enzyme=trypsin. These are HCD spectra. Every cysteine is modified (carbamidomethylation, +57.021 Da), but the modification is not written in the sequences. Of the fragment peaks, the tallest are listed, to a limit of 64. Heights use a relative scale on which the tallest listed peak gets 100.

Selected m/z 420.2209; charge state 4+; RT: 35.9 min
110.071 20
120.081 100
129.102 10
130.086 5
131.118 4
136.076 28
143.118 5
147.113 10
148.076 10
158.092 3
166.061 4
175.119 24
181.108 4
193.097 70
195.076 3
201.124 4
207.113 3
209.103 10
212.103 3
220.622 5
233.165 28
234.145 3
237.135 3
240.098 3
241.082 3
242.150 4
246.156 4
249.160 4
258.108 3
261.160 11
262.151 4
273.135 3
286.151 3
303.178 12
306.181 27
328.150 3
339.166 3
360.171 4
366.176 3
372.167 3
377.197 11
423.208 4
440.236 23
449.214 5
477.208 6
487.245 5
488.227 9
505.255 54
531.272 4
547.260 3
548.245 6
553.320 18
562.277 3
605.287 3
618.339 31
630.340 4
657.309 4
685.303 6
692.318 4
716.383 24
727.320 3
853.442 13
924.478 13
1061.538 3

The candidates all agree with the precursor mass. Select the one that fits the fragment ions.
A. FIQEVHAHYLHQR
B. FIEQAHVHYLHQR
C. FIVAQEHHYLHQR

Choose A, FIQEVHAHYLHQR.

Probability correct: 99%
Ion assignments: 110.071 immonium H; 120.081 immonium F; 136.076 immonium Y; 158.092 y(1)-NH3; 175.119 y(1); 181.108 internal HA-CO; 209.103 internal HA; 220.622 y(3)++; 233.165 a(2); 237.135 internal VH; 240.098 internal QE-H2O; 242.150 internal IQ; 258.108 internal QE; 261.160 b(2); 286.151 y(2)-NH3; 303.178 y(2); 366.176 internal EVH; 372.167 internal AHY; 423.208 y(3)-NH3; 440.236 y(3); 531.272 y(8)++; 553.320 y(4); 716.383 y(5); 853.442 y(6); 924.478 y(7); 1061.538 y(8)